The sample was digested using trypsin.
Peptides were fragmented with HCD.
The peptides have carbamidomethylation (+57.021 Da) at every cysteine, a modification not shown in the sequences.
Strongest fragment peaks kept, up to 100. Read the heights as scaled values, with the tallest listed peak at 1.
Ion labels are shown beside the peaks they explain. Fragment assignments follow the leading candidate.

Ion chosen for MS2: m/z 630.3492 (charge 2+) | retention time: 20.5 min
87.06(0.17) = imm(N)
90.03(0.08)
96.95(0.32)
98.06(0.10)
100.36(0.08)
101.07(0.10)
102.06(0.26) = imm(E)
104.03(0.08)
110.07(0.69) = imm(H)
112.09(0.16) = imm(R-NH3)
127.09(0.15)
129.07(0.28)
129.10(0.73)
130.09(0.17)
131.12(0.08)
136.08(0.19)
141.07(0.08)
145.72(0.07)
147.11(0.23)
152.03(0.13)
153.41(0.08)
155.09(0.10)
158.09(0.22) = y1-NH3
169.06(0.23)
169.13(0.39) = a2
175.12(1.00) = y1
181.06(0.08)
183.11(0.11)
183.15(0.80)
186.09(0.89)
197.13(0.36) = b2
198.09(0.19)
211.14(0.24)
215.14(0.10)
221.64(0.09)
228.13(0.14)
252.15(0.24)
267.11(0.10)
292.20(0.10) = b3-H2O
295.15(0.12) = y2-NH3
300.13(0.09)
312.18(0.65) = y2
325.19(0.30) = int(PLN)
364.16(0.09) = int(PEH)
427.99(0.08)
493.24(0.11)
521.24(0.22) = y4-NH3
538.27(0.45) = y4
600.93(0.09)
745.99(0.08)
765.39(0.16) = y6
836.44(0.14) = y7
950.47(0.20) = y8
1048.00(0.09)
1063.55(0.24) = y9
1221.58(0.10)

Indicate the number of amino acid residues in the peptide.
11 residues.

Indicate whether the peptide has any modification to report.
The answer is no.

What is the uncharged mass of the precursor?
Result 1258.684 Da; calc: (m/z − 1.00728) × 2.

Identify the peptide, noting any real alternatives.
VPLNANIPEHR
Probability correct: 0.99

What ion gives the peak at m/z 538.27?
It is y4 at m/z 538.27: the last 4 residues (PEHR), charge 1+.

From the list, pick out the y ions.
y1, y2, y4, y6, y7, y8 and y9.

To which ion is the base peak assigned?
The identity of the m/z 175.12 peak is y1: the last residue (R), charge 1+.

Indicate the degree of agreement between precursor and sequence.
The expected m/z is 630.3464, making the error +4.5 ppm.